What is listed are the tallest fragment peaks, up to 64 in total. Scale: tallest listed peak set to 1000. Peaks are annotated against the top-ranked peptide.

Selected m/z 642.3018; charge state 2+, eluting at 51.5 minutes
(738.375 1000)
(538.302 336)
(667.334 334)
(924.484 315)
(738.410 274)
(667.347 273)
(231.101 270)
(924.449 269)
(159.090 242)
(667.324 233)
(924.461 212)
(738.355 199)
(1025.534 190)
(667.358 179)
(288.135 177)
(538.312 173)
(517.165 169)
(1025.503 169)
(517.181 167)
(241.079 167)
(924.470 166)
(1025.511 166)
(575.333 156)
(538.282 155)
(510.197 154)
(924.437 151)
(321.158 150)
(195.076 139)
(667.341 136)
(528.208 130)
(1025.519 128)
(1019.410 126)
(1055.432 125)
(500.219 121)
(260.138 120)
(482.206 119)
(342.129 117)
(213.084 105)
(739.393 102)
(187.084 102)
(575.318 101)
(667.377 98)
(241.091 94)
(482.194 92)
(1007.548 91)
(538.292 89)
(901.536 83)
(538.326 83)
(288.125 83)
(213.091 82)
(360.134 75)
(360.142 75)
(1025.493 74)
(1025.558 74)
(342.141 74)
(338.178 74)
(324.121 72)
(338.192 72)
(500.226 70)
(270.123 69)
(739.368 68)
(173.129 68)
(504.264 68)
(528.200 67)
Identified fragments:
mz,ion
338.178,y2 +RY
538.302,y4 +SL
667.341,y5 +E
738.375,y6 +A
924.461,y7 +W
1025.503,y8 +T
360.142,b3 +EET
321.158,y2-NH3
241.079,b2-H2O
342.129,b3-H2O
528.208,b4-H2O
231.101,a2
159.090,immonium W
Sequences that fit:
1. EETWAESLRY (99%)
PTMs: none | Formula: C57H82N14O20 | Monoisotopic mass: 1282.5830 Da | Matched intensity: 31% | Bond coverage: 6 of 9

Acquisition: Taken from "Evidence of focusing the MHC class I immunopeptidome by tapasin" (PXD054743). Organism(s): Homo sapiens. Enzyme: none (no digestion step). Mass spectrometer: TripleTOF 5600.